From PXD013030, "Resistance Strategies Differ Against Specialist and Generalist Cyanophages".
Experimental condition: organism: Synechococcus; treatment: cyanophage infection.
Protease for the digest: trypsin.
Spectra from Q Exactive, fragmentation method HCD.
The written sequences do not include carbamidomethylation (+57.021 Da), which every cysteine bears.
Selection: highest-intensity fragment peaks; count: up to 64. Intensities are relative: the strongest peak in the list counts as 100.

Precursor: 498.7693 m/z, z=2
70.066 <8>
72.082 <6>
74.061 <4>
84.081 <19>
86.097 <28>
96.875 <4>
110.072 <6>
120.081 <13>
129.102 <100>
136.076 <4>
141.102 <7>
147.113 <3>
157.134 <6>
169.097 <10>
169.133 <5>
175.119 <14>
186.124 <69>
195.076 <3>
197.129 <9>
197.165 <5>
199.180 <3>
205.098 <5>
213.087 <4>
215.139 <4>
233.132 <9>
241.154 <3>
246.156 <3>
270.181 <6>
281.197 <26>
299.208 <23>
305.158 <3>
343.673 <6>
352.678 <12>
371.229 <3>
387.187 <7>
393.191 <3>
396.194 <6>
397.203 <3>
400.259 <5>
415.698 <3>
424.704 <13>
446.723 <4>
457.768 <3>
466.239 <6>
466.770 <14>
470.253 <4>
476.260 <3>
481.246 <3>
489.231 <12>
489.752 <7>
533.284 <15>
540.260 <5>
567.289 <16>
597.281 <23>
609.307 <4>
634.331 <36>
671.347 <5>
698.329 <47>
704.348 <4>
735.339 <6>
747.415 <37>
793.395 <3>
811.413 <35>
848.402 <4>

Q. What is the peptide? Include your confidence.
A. GKLTGFAM[+15.9949]R - 99%

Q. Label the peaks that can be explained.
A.
- 186.12: b2
- 698.33: y6
- 747.42: y7-CH4SO
- 634.33: y6-CH4SO
- 811.41: y7
- 86.10: L/I immonium
- 281.20: b3-H2O
- 299.21: b3
- 597.28: y5
- 84.08: K-NH3 immonium
- 533.28: y5-CH4SO
- 175.12: y1
- 466.77: precursor-CH4SO(2+)
- 120.08: F immonium
- 169.10: b2-NH3
- 197.13: int(LT-H2O)
- 400.26: b4
- 205.10: int(GF)
- 540.26: y4
- 74.06: T immonium
- 470.25: y8(2+)
- 215.14: int(LT)
- 393.19: y3
- 476.26: y4-CH4SO
- 397.20: y7-H2O(2+)
- 793.40: y7-H2O